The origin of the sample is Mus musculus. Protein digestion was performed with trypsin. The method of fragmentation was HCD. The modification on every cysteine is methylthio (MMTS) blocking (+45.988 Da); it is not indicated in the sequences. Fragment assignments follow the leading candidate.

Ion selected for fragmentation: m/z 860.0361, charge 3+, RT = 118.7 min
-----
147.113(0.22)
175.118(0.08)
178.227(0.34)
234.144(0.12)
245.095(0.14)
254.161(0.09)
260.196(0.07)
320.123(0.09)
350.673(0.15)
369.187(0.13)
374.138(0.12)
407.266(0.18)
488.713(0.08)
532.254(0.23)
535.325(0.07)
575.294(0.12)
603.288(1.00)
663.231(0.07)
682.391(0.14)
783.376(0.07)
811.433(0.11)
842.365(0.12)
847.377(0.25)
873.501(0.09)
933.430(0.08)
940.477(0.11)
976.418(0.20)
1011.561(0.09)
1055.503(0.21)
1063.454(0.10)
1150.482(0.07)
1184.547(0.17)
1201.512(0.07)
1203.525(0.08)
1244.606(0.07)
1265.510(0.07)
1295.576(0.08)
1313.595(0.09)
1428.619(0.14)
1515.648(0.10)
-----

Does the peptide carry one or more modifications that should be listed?
Yes, report oxidation on M7.

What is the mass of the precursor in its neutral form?
From (m/z − 1.00728) × 3 we get 2577.086 Da.

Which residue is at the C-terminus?
It is lysine (K).

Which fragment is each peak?
y1 +K = 147.11, y2 +I = 260.20, y3 +F = 407.27, y4 +Q = 535.33, y5 +F = 682.39, y6 +E = 811.43, y7 +E = 940.48, y8 +D = 1055.50, y9 +E = 1184.55, y10 +E = 1313.60, y11 +D = 1428.62, y12 +S = 1515.65, b2 +RP = 254.16, b3 +D = 369.19, b4 +Y = 532.25, b5 +A = 603.29, b6 2+ +P = 350.67, b7 +M(ox) = 847.38, b8 +E = 976.42, b8 2+ = 488.71, b9 +S = 1063.45, b10 +S = 1150.48, b11 +D = 1265.51, y10-H2O = 1295.58, b7-CH4SO = 783.38, b11-CH4SO = 1201.51, a5 = 575.29, int PM(ox) = 245.10, int PM(ox)E = 374.14, int PM(ox)ESSD = 663.23

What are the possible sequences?
#1 RPDYAPM(ox)ESSDEEDEEFQFIK | 99%

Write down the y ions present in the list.
y1, y2, y3, y4, y5, y6, y7, y8, y9, y10, y11 and y12.

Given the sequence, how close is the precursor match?
The theoretical value, m/z 860.0357, yields a relative error of +0.4 ppm.